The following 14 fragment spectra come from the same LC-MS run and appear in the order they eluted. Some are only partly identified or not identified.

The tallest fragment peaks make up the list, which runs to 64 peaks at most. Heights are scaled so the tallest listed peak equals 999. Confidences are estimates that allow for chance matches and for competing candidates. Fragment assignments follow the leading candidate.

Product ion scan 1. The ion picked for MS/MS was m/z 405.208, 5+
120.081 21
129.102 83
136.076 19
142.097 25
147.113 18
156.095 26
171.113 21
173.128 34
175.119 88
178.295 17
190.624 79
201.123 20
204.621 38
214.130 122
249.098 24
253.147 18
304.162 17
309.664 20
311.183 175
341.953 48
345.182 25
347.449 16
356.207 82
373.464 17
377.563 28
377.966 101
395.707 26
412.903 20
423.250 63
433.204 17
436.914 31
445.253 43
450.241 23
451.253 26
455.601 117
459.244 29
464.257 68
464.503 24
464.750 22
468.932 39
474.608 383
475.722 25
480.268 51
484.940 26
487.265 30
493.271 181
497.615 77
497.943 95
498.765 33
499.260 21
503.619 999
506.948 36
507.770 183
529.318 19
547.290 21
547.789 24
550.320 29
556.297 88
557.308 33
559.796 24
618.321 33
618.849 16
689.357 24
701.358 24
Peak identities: 175.119 y1, 618.321 y5, 395.707 y7²⁺, 475.722 y8²⁺, 345.182 y6²⁺, 689.357 y6, 171.113 a2, 309.664 y5²⁺, 304.162 y2, 433.204 y3
ID: TPLHPKEPTAC(+57.02)TAGKEER - fairly high, 90%
Theoretical neutral mass: 2021.0000 Da
Share of listed intensity explained: 7%
Organism: Mus musculus

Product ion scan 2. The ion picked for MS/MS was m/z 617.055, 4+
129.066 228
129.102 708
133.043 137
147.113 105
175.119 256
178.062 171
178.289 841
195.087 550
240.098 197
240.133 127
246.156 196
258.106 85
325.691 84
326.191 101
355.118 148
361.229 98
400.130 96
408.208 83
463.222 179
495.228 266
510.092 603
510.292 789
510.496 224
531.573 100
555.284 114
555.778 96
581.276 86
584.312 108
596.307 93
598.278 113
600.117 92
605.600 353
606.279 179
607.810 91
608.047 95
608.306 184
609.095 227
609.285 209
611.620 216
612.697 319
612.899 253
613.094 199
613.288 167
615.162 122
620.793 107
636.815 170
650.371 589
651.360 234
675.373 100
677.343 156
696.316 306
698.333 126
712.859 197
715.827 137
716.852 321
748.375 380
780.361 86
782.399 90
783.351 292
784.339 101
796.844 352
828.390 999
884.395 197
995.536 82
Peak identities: 129.102 y1-H2O, 696.316 y7, 783.351 y8, 609.285 y6, 884.395 y9, 147.113 y1, 782.399 b16-H2O²⁺, 408.208 y4
ID: QPTNAAKKPAAESVGMTSSNSSSSK - fairly high, 90%
Theoretical neutral mass: 2464.1864 Da
Share of listed intensity explained: 14%
Organism: Mus musculus

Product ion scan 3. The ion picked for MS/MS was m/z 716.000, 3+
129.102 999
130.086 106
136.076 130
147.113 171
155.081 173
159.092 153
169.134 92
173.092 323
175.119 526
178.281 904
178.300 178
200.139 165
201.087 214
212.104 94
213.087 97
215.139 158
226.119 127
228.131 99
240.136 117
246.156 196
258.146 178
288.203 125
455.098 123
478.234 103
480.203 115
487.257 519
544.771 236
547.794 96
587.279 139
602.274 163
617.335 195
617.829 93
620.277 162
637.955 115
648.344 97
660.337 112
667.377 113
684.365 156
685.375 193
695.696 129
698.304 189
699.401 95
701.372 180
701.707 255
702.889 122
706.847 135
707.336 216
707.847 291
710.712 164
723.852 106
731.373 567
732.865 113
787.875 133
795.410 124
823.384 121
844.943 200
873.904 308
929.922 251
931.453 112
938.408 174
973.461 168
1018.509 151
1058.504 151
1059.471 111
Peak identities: 129.102 y1-H2O, 173.092 a2, 873.904 y15²⁺, 201.087 b2, 258.146 y2-H2O, 938.408 y8, 147.113 y1, 973.461 y17²⁺, 602.274 y10²⁺, 787.875 y13²⁺, 823.384 y14²⁺, 130.086 y1-NH3, 478.234 y4
ID: EAAQTAELEHKEAMEMAEK - fairly high, 90%
Theoretical neutral mass: 2144.9718 Da
Share of listed intensity explained: 25%
Organism: Mus musculus

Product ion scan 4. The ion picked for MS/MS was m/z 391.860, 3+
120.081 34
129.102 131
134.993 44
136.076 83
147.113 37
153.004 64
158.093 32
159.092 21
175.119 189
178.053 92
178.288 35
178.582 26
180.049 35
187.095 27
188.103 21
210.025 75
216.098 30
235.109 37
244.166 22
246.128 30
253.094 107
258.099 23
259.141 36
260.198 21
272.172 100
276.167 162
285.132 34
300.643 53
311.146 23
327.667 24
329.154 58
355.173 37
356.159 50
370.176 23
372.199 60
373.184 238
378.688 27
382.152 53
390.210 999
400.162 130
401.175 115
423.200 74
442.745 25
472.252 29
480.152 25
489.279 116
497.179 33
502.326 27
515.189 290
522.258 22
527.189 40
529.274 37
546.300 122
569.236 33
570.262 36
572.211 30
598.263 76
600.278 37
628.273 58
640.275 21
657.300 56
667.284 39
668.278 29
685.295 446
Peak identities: 390.210 y3, 685.295 b6, 515.189 b4, 373.184 y3-NH3, 175.119 y1, 276.167 y2, 400.162 b3, 546.300 y5, 489.279 y4, 253.094 int. HD, 423.200 int. HDLG, 372.199 y3-H2O, 628.273 b5, 657.300 a6, 382.152 b3-H2O, 667.284 b6-H2O, 600.278 a5, 235.109 a2, 529.274 y5-NH3, 259.141 y2-NH3, 120.081 F immonium, 285.132 int. FH, 497.179 b4-H2O, 158.093 y1-NH3, 216.098 int. NT, 472.252 y4-NH3, 187.095 y3-NH3²⁺, 258.099 b4²⁺, 188.103 int. NT-CO
ID: DFHDLGVNTR - high, 99%
Theoretical neutral mass: 1172.5574 Da
Share of listed intensity explained: 69%
Organism: Mus musculus

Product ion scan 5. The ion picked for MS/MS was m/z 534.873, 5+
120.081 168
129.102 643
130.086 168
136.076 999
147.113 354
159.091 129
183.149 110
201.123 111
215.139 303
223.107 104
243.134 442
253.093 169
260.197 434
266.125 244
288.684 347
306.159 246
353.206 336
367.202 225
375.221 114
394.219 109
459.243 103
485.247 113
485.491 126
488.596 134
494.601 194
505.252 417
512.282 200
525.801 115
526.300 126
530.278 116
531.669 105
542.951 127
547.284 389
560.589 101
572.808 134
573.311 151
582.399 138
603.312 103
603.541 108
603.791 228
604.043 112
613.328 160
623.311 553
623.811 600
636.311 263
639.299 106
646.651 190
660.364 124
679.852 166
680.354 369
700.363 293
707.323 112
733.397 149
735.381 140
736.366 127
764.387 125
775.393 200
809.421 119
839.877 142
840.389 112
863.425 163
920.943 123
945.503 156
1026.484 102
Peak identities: 136.076 Y immonium, 129.102 y1-H2O, 260.197 y2, 147.113 y1, 700.363 y6, 266.125 b2, 367.202 b6²⁺, 512.282 y4, 494.601 b13³⁺, 646.651 y16³⁺, 130.086 y1-NH3, 863.425 y7, 613.328 y5, 573.311 b10²⁺ isotope, 733.397 b6, 572.808 b10²⁺, 920.943 y15²⁺, 375.221 y3, 707.323 y11²⁺, 394.219 b3, 459.243 b8²⁺, 603.312 b15³⁺, 1026.484 y8
ID: HQKPLEPSVQLHSYYYSTHDLK - high, 99%
Theoretical neutral mass: 2669.3238 Da
Share of listed intensity explained: 40%
Organism: Mus musculus
Probably mixed in: TKPYIQVDIGGGQTK (3+, m/z 535.63): 547.284 y6, 660.364 y7, 775.393 y8, 945.503 b8

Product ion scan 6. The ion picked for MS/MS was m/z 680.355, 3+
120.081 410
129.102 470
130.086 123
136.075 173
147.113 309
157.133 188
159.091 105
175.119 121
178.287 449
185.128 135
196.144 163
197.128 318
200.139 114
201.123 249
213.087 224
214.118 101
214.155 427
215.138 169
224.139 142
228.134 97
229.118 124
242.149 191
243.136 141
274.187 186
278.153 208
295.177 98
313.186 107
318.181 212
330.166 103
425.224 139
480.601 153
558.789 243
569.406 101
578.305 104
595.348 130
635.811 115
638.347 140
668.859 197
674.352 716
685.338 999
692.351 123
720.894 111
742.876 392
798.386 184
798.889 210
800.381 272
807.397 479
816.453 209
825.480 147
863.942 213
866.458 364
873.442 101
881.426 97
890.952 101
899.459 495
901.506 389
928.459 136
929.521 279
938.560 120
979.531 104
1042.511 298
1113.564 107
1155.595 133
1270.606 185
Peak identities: 685.338 y5, 674.352 precursor-H2O³⁺, 899.459 y15²⁺, 807.397 y13²⁺, 129.102 y1-H2O, 214.155 a2, 120.081 F immonium, 742.876 y12²⁺, 866.458 b8-H2O, 197.128 int. TI-H2O, 147.113 y1, 1042.511 y8, 201.123 int. ID-CO, 213.087 int. DP, 863.942 y14²⁺, 798.889 y13-NH3²⁺, 278.153 y2, 668.859 b12-H2O²⁺, 242.149 b2, 157.133 int. LA-CO, 1270.606 y10, 798.386 y13-H2O²⁺, 136.075 Y immonium, 215.138 int. TI, 224.139 b2-H2O, 243.136 int. LE, 638.347 b6-H2O, 425.224 y3, 928.459 y7, 185.128 int. LA, 1155.595 y9, 229.118 int. ID, 692.351 y11²⁺, 130.086 y1-NH3, 635.811 y10²⁺, 200.139 int. IN-CO, 313.186 b3, 979.531 b9-H2O, 578.305 y9²⁺, 330.166 int. TID, 890.952 y15-NH3²⁺, 295.177 b3-H2O, 228.134 int. IN
ID: QLALETIDINKDPYFMK - high, 99%
Theoretical neutral mass: 2038.0445 Da
Share of listed intensity explained: 73%
Organism: Mus musculus

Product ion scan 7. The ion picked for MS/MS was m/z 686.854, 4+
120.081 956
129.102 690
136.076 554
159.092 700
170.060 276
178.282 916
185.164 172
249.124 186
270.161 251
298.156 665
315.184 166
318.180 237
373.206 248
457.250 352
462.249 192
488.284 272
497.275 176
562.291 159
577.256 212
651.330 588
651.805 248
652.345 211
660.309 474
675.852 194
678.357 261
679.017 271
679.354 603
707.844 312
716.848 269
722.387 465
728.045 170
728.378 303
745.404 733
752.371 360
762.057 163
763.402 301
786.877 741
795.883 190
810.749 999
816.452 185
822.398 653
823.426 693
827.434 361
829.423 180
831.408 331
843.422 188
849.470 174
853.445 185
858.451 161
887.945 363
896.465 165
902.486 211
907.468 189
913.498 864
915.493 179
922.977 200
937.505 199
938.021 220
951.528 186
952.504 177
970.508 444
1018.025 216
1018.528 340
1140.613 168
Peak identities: 810.749 y21³⁺, 120.081 F immonium, 913.498 y8, 745.404 y6, 159.092 W immonium, 298.156 b2-NH3, 679.354 y18³⁺ isotope, 827.434 y15²⁺, 457.250 y8²⁺, 1018.528 y18²⁺ isotope, 728.378 y6-NH3, 763.402 y14²⁺, 679.017 y18³⁺, 373.206 y6²⁺, 1018.025 y18²⁺, 462.249 b3, 907.468 b15-H2O²⁺, 853.445 y22³⁺, 816.452 y7, 728.045 y19³⁺, 315.184 b2, 896.465 y8-NH3
ID: WKFTFPFHQALSGFHPAPLC(+57.02)SIR - fairly high, 90%
Theoretical neutral mass: 2743.3846 Da
Share of listed intensity explained: 41%
Organism: Mus musculus

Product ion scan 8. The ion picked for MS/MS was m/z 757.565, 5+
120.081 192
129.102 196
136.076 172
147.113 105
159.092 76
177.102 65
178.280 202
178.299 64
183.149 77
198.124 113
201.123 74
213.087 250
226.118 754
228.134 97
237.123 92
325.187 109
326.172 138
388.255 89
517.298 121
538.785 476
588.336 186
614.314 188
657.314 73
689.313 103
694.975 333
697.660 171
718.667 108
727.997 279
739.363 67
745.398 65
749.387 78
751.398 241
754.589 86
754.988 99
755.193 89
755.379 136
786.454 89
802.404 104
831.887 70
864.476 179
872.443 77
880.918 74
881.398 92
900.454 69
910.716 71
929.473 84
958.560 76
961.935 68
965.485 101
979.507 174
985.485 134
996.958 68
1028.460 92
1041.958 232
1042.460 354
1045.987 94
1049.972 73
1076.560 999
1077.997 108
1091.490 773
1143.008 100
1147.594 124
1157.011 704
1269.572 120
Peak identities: 1076.560 y9, 1091.490 b17²⁺, 226.118 int. PQ, 1157.011 b18²⁺, 538.785 y9²⁺, 1042.460 b16²⁺ isotope, 694.975 b16³⁺, 727.997 b17³⁺, 213.087 int. PD, 751.398 y6, 1041.958 b16²⁺, 129.102 y1-H2O, 120.081 F immonium, 588.336 y5, 864.476 y7, 979.507 y8, 136.076 Y immonium, 326.172 int. PDL, 1147.594 y10, 517.298 y4, 1269.572 b20²⁺, 198.124 int. PQ-CO, 325.187 int. PQV, 147.113 y1, 689.313 int. PDLYAE, 228.134 int. QV, 388.255 y3, 159.092 W immonium, 831.887 b13²⁺, 961.935 b15²⁺
ID: WAYHDHAFWTLPHPYC(+57.02)VMPQVAPDLYAELQK - high, 99%
Theoretical neutral mass: 3782.7803 Da
Share of listed intensity explained: 71%
Organism: Mus musculus

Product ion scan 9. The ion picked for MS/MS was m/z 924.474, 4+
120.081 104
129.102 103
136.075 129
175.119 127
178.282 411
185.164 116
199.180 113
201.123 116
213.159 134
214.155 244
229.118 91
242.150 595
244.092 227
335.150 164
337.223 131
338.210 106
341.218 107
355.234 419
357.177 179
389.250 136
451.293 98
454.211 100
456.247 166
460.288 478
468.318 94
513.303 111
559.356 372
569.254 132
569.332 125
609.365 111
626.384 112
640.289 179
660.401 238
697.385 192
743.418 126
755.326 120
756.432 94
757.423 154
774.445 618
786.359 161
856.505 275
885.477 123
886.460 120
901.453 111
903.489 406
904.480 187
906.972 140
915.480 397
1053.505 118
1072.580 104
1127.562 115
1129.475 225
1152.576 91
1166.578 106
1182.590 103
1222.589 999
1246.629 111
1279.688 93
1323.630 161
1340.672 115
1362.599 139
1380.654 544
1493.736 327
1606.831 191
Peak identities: 774.445 y7, 460.288 y4, 355.234 int. LQL, 903.489 y8, 559.356 y5, 660.401 y6, 697.385 b6, 357.177 int. LQD, 456.247 b4, 757.423 y7-NH3, 389.250 y3, 213.159 b2, 175.119 y1, 569.332 b5, 885.477 y8-H2O, 886.460 y8-NH3, 185.164 a2, 1246.629 y11, 341.218 b3, 1182.590 b10, 756.432 y7-H2O
ID: VLQDLQLDQENQQDLLKAQDLDDLENTVATLR - fairly high, 90%
Theoretical neutral mass: 3693.8697 Da
Share of listed intensity explained: 35%
Organism: Mus musculus

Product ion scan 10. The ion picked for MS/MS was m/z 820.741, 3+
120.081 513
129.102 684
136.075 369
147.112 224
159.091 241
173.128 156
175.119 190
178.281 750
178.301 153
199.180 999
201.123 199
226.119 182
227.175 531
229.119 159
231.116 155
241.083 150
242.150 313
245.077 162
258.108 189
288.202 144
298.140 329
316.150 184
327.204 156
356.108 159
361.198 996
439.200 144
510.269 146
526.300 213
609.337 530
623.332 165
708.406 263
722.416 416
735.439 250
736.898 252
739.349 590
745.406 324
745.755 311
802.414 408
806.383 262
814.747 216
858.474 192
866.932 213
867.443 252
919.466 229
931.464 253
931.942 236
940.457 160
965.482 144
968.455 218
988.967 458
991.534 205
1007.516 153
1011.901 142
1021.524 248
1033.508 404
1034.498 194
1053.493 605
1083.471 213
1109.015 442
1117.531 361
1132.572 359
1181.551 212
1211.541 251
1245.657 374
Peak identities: 199.180 a2, 361.198 y2, 1053.493 y17²⁺, 227.175 b2, 988.967 y16²⁺, 1109.015 y18-NH3²⁺, 802.414 y13²⁺, 1033.508 y8, 1245.657 y10, 1117.531 y18²⁺, 1132.572 y9, 242.150 int. LQ, 806.383 y6, 931.464 y15²⁺, 736.898 y12²⁺, 159.091 W immonium, 919.466 y7, 814.747 precursor-H2O³⁺, 866.932 y14²⁺, 201.123 int. LS, 175.119 y1, 258.108 int. QE, 623.332 y10²⁺, 245.077 int. ED, 173.128 int. LS-CO, 327.204 int. LVN
ID: LLQEDEEMNILVNLSKDDWR - high, 99%
Theoretical neutral mass: 2459.2002 Da
Share of listed intensity explained: 47%
Organism: Mus musculus

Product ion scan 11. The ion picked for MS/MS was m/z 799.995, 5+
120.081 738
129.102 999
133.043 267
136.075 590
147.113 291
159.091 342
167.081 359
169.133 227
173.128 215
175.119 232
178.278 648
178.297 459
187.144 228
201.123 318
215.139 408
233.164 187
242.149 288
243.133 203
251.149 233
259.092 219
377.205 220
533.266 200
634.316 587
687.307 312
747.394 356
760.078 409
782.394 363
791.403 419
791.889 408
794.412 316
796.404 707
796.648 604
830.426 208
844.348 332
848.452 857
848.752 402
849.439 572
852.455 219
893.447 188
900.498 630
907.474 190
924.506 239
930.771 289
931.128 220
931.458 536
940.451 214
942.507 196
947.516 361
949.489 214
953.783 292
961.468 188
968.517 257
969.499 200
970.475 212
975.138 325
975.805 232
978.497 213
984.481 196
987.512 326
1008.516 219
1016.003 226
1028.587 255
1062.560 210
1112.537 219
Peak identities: 848.452 y8, 796.404 precursor-H2O⁵⁺, 634.316 y6, 848.752 b23³⁺, 947.516 y9, 747.394 y7, 159.091 W immonium, 930.771 b25³⁺, 133.043 C(cam) immonium, 1028.587 y10-H2O, 175.119 y1, 830.426 y8-H2O, 533.266 y5
ID: IAHLAQIEDDRAAMVISWHLASDMDC(+57.02)VVTLTTDAAR - low, 60%

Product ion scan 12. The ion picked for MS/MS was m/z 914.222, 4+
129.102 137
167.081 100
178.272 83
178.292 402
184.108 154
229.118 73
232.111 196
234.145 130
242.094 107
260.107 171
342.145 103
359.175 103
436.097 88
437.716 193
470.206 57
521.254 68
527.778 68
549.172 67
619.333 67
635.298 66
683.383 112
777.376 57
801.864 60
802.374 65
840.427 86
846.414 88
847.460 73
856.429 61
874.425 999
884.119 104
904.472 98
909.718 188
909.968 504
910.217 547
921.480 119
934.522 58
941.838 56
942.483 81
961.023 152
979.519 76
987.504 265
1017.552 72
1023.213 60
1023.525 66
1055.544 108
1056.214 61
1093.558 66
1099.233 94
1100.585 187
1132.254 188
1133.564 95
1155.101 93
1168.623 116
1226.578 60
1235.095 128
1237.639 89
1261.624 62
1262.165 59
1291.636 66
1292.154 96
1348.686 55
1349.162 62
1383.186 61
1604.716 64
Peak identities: 874.425 y9, 910.217 precursor-NH3⁴⁺ isotope, 909.968 precursor-NH3⁴⁺, 987.504 y10, 232.111 a2, 437.716 y9²⁺, 909.718 precursor-H2O⁴⁺, 1132.254 y30³⁺, 1100.585 y11, 260.107 b2, 961.023 y18²⁺, 129.102 y1-H2O, 234.145 y2, 1235.095 y22²⁺, 1168.623 b10-NH3, 683.383 y13²⁺, 1055.544 b9-NH3, 242.094 b2-H2O, 342.145 b3-NH3, 359.175 b3, 904.472 y17²⁺, 1099.233 y29³⁺, 1155.101 y21²⁺, 1237.639 y12, 436.097 int. C(+57.02)C(+57.02)D, 979.519 y26³⁺, 229.118 int. VE, 1017.552 y19²⁺, 521.254 y5, 527.778 b9-H2O²⁺, 619.333 y12²⁺, 635.298 y6, 1291.636 y23²⁺, 802.374 b13-NH3²⁺, 856.429 y9-H2O, 1056.214 y28³⁺, 801.864 b13-H2O²⁺, 1226.578 y22-NH3²⁺, 777.376 y8, 470.206 b4-H2O, 941.838 y25³⁺
ID: QMVETELKLIC(+57.02)C(+57.02)DILDVLDKHLIPAANTGESK - high, 99%
Theoretical neutral mass: 3652.8514 Da
Share of listed intensity explained: 74%
Organism: Mus musculus

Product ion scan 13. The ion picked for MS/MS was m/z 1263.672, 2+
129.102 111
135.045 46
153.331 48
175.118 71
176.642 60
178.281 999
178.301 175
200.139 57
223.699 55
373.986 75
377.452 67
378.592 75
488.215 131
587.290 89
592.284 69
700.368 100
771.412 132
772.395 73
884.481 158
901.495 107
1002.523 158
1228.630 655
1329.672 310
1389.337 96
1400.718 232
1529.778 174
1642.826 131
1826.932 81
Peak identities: 1228.630 y11, 1329.672 y12, 1400.718 y13, 1529.778 y14, 1002.523 y9, 884.481 b9, 771.412 b8, 1642.826 y15, 488.215 b5, 901.495 y8, 700.368 b7, 587.290 b6, 1826.932 y17, 175.118 y1
ID: MGVEAVIALLEATPETPAC(+57.02)VVSLR - high, 99%
Theoretical neutral mass: 2525.3233 Da
Share of listed intensity explained: 56%
Organism: Mus musculus

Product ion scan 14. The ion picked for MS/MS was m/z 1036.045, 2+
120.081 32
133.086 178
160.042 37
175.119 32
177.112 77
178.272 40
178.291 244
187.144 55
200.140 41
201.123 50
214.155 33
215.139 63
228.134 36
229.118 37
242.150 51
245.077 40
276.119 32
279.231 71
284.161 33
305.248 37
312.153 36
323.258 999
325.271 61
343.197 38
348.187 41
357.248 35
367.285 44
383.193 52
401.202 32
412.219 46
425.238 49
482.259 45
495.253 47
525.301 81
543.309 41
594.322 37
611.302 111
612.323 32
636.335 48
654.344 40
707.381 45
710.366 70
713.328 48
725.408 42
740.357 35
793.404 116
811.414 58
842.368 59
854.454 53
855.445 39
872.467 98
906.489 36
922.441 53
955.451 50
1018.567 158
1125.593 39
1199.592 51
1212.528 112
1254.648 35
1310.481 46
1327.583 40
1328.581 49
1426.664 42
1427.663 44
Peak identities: 872.467 b8, 525.301 b5-H2O, 854.454 b8-H2O, 1199.592 y12, 242.150 b2, 412.219 b4-H2O, 725.408 b7-H2O, 543.309 b5, 855.445 b8-NH3, 1125.593 b11, 343.197 b3, 1254.648 b12, 214.155 a2, 612.323 b6-H2O, 276.119 y3
ID: QITSISIEPGVEVEVTIADA - fairly high, 90%
Theoretical neutral mass: 2070.0732 Da
Share of listed intensity explained: 16%
Organism: Mus musculus

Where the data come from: Source species: Mus musculus. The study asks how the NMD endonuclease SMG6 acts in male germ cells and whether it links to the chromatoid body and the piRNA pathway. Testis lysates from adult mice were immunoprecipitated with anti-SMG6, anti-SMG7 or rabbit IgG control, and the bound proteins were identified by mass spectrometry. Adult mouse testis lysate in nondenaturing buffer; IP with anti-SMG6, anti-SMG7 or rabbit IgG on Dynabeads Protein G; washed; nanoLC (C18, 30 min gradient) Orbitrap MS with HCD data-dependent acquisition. Sample details: material: chromatoid body from testis; genotype: Smg6 germ-cell conditional knockout (Ngn3-Cre); extract: DDX4 immunoprecipitation (chromatoid body isolation). Enzymatic digestion was performed using trypsin. How were the spectra acquired? On LTQ Orbitrap Elite, using HCD.